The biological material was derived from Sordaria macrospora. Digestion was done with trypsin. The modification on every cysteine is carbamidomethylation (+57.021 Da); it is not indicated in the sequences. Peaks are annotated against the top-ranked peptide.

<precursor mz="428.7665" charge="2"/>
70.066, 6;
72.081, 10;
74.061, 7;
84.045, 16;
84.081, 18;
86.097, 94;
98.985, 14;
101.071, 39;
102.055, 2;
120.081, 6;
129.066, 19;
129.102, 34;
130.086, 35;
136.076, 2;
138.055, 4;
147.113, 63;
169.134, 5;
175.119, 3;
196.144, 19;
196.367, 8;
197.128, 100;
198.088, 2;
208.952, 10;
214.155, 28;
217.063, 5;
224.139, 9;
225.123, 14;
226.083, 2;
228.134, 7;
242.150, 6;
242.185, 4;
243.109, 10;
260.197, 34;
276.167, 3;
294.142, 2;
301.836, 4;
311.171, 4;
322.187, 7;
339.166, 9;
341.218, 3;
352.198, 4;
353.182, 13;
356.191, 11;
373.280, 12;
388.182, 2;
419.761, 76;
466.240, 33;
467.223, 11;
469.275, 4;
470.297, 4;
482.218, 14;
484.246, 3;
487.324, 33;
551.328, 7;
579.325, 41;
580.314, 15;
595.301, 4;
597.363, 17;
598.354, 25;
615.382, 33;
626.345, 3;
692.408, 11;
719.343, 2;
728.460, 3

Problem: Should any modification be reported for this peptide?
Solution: No, none to report.

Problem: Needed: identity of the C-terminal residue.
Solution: Lysine, symbol K.

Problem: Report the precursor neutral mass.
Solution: First m/z − 1.00728, then × 2: 855.518 Da.

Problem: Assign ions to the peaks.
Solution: y1 +K (147.113) | y2 +L (260.197) | y3 +L (373.280) | y4 +N (487.324) | y5 +Q (615.382) | y6 +I (728.460) | b2 +QI (242.150) | b4 +QN (484.246) | y1-H2O (129.102) | y1-NH3 (130.086) | y2-H2O (242.185) | y4-NH3 (470.297) | y5-NH3 (598.354) | b2-H2O (224.139) | b2-NH3 (225.123) | b3-H2O (352.198) | b3-NH3 (353.182) | b4-H2O (466.240) | b4-NH3 (467.223) | b5-H2O (579.325) | b5-NH3 (580.314) | b6-H2O (692.408) | a1 (101.071) | a2 (214.155) | precursor-H2O²⁺ (419.761) | internal NL (228.134) | internal QN (243.109) | internal NLL (341.218) | internal IQN (356.191) | internal IQNL (469.275) | imm Q-NH3 (84.045) | imm K-NH3 (84.081) | imm L/I (86.097)

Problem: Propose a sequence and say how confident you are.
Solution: QIQNLLK (near certain, 99%)

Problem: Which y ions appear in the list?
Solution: y1, y2, y3, y4, y5 and y6.

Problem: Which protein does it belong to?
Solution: Vacuolar protein-sorting-associated protein 46 (SMACR_06857, A0A8S8ZNF4), residues 40 to 46.